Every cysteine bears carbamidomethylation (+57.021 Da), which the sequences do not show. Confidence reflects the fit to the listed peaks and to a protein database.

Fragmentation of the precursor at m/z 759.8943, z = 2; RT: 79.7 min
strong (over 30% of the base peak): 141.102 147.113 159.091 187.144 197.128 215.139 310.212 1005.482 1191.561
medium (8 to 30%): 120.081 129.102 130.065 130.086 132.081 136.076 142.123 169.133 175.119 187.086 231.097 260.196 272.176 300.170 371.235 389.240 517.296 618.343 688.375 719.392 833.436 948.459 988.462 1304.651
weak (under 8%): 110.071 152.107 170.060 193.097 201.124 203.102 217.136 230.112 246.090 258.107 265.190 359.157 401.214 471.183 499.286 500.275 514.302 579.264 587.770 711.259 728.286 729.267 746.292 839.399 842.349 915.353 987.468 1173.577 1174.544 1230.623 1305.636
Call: LTLWGDNTTQEIK
Conf.: 0.99
Chemical formula: C67H107N17O23
Intensity explained: 73%
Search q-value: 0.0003
Precursor neutral mass: 1517.774 Da
Peaks accounted for:
129.102: y1-H2O
130.086: y1-NH3
147.113: y1
159.091: Imm-W
187.144: a2
197.128: b2-H2O
203.102: int TT
215.139: b2
230.112: int TQ
258.107: int QE
260.196: y2
272.176: int LW-CO
300.170: int LW
310.212: b3-H2O
359.157: int TQE
389.240: y3
499.286: y4-H2O
500.275: y4-NH3
514.302: b4
517.296: y4
587.770: y10-NH3^2+
618.343: y5
719.392: y6
833.436: y7
948.459: y8
987.468: y9-H2O
988.462: y9-NH3
1005.482: y9
1174.544: y10-NH3
1191.561: y10
1304.651: y11

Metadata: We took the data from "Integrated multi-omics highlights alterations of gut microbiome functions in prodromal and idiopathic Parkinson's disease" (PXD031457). The sample: organism: human gut metagenome; material: feces. The protease here was trypsin. Instrument | Q Exactive HF.